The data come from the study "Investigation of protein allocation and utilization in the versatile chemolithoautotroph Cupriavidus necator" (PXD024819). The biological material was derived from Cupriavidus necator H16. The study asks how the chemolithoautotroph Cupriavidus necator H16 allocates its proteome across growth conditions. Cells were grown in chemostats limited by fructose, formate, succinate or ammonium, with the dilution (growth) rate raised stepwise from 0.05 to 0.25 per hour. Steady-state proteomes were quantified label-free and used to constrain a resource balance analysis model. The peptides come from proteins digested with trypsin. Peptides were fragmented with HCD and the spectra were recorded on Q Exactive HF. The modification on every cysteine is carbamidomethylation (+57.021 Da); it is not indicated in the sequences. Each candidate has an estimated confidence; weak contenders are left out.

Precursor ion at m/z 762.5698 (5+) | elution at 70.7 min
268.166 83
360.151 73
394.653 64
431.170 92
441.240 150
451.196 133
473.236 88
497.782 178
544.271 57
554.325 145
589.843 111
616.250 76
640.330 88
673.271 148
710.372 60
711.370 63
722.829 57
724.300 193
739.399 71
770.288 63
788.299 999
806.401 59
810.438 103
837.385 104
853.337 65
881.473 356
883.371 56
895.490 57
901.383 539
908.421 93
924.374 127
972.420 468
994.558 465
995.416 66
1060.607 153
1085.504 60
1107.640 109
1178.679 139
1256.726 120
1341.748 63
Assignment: VGKPEEVAALIAYLCSEEAAYVTGSNIAIN[Deamidated]GGQHM[Oxidation]Q selected as M+1
Estimated confidence: fairly high, 90%
Elemental formula: C164H259N43O57S2 | Bond coverage: 16 of 35 | Stretches of unproven order: V1-E6, L14-V22, T23-N26, G32-Q33, H34-Q36
Fragment ions:
268.166 83 b3-NH3
360.151 73 int TGSN
394.653 64 y7^2+
431.170 92 y3
441.240 150 b9^2+
451.196 133 y8^2+
473.236 88 unassigned
497.782 178 b10^2+
544.271 57 unassigned
554.325 145 b11^2+
589.843 111 b12^2+
616.250 76 y5
640.330 88 b6
673.271 148 y6
710.372 60 unassigned
711.370 63 unassigned
722.829 57 y14^2+
724.300 193 y7-CH4SO
739.399 71 b7
770.288 63 unassigned
788.299 999 y7
806.401 59 unassigned
810.438 103 b8
837.385 104 y8-CH4SO
853.337 65 unassigned
881.473 356 b9
883.371 56 unassigned
895.490 57 unassigned
901.383 539 y8
908.421 93 y9-CH4SO
924.374 127 unassigned
972.420 468 y9
994.558 465 b10
995.416 66 unassigned
1060.607 153 unassigned
1085.504 60 y10
1107.640 109 b11
1178.679 139 b12
1256.726 120 unassigned
1341.748 63 b13